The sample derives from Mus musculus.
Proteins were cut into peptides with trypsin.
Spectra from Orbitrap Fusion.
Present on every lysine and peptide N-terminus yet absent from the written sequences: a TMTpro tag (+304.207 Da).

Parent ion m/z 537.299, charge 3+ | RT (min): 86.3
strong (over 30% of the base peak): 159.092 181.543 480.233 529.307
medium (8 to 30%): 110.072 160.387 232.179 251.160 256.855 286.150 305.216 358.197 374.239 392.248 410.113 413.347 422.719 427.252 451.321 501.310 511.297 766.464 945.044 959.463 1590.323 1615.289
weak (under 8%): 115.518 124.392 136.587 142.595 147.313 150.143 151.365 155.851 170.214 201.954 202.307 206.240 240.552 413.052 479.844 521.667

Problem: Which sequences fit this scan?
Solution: SHWEDLSK
ID confidence: 0.99

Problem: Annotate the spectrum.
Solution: 451.321 y1; 766.464 y4; 392.248 b1; 529.307 b2; 358.197 b3^2+; 422.719 b4^2+; 959.463 b5; 480.233 b5^2+; 511.297 b2-H2O; 501.310 a2; 110.072 immonium H; 159.092 immonium W; 305.216 cleaved tag

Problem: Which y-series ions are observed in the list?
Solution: y1 and y4.

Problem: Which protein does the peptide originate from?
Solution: Microtubule-actin cross-linking factor 1, isoforms 1/2/3/4 (Macf1, Q9QXZ0), residues 4846 to 4853.